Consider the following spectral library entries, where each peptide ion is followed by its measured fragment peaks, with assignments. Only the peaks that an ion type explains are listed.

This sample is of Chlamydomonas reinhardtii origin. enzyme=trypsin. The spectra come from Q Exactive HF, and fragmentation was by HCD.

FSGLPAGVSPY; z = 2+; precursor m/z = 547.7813
> 120.081; 33 "immonium F"
> 129.102; 7 "internal GV-CO"
> 136.076; 17 "immonium Y"
> 141.102; 5 "internal PA-CO"
> 143.118; 5 "internal GL-CO"
> 157.097; 18 "internal GV"
> 167.081; 2 "internal SP-H2O"
> 169.097; 11 "internal PA"
> 171.113; 1 "internal GL"
> 182.081; 7 "y1+"
> 185.092; 16 "internal SP"
> 187.108; 3 "internal VS"
> 207.112; 8 "a2+"
> 211.144; 3 "internal LP"
> 217.098; 8 "b2-H2O+"
> 226.119; 24 "internal PAG"
> 228.134; 3 "internal AGV"
> 235.107; 8 "b2+"
> 244.129; 4 "internal GVS"
> 258.144; 2 "internal SGL"
> 274.118; 26 "b3-H2O+"
> 279.134; 100 "y2+"
> 292.129; 15 "b3+"
> 315.167; 2 "internal AGVS"
> 325.187; 13 "internal PAGV"
> 366.166; 19 "y3+"
> 377.219; 9 "a4+"
> 405.210; 2 "b4+"
> 412.219; 13 "internal PAGVS"
> 602.327; 2 "a7+"
> 630.324; 3 "b7+"
> 672.333; 2 "y7-H2O+"
> 690.342; 4 "y7+"
ID confidence: 99%

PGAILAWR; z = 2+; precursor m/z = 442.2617
> 112.087; 2 "immonium R-NH3"
> 127.087; 19 "a2+"
> 155.081; 60 "b2+"
> 157.133; 5 "internal AI-CO"
> 158.093; 5 "y1-NH3+"
> 159.092; 7 "immonium W"
> 175.119; 26 "y1+"
> 185.128; 4 "internal AI"
> 198.124; 7 "a3+"
> 226.118; 68 "b3+"
> 227.175; 1 "internal IL"
> 242.149; 5 "internal GAI"
> 258.124; 5 "internal AW"
> 298.212; 3 "internal AIL"
> 311.207; 23 "a4+"
> 339.203; 12 "b4+"
> 344.171; 12 "y2-NH3+"
> 355.235; 2 "internal GAIL"
> 361.198; 6 "y2+"
> 415.208; 6 "y3-NH3+"
> 432.235; 22 "y3+"
> 528.293; 3 "y4-NH3+"
> 545.319; 52 "y4+"
> 658.403; 27 "y5+"
> 729.440; 30 "y6+"
> 769.437; 2 "y7-NH3+"
> 786.461; 100 "y7+"
ID confidence: 99%

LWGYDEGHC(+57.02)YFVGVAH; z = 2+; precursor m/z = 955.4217
> 110.072; 47 "immonium H"
> 120.081; 4 "immonium F"
> 136.076; 4 "immonium Y"
> 156.077; 100 "y1+"
> 159.092; 11 "immonium W"
> 209.103; 11 "y2-H2O+"
> 227.114; 43 "y2+"
> 272.176; 14 "a2+"
> 300.171; 10 "b2+"
> 326.182; 3 "y3+"
> 357.189; 7 "b3+"
> 383.203; 16 "y4+"
> 482.271; 4 "y5+"
> 629.348; 4 "y6+"
> 764.315; 2 "b6+"
> 792.406; 3 "y7+"
> 952.439; 3 "y8+"
ID confidence: 99%

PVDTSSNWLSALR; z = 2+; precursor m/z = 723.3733
> 159.091; 9 "immonium W"
> 169.134; 100 "a2+"
> 175.119; 25 "y1+"
> 197.129; 30 "b2+"
> 288.203; 4 "y2+"
> 312.155; 27 "b3+"
> 359.239; 4 "y3+"
> 413.201; 5 "b4+"
> 446.274; 12 "y4+"
> 559.356; 12 "y5+"
> 745.436; 8 "y6+"
> 946.509; 15 "y8+"
> 1033.541; 23 "y9+"
> 1134.591; 18 "y10+"
> 1231.601; 4 "y11-H2O+"
> 1232.598; 6 "y11-NH3+"
> 1249.619; 52 "y11+"
> 1348.677; 11 "y12+"
ID confidence: 99%

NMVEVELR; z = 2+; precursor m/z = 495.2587
> 102.055; 2 "immonium E"
> 104.053; 18 "immonium M"
> 112.087; 3 "immonium R-NH3"
> 158.091; 8 "y1-NH3+"
> 175.119; 40 "y1+"
> 201.123; 8 "internal VE-CO"
> 203.121; 12 "internal MV-CO"
> 211.107; 3 "internal VE-H2O"
> 215.139; 3 "internal EL-CO"
> 218.096; 78 "a2+"
> 229.065; 14 "b2-NH3+"
> 229.118; 13 "internal VE"
> 231.115; 3 "internal MV"
> 243.133; 3 "internal EL"
> 246.091; 41 "b2+"
> 271.176; 10 "y2-NH3+"
> 288.203; 54 "y2+"
> 327.147; 3 "b3-H2O+"
> 328.132; 5 "b3-NH3+"
> 328.187; 3 "internal VEV"
> 340.151; 3 "internal EVE-H2O"
> 345.159; 16 "b3+"
> 358.160; 5 "internal EVE"
> 399.232; 2 "y3-H2O+"
> 400.221; 3 "y3-NH3+"
> 417.246; 13 "y3+"
> 457.231; 3 "internal VEVE"
> 499.288; 2 "y4-NH3+"
> 516.314; 38 "y4+"
> 627.346; 16 "y5-H2O+"
> 645.356; 84 "y5+"
> 727.398; 2 "y6-NH3+"
> 744.424; 100 "y6+"
ID confidence: 99%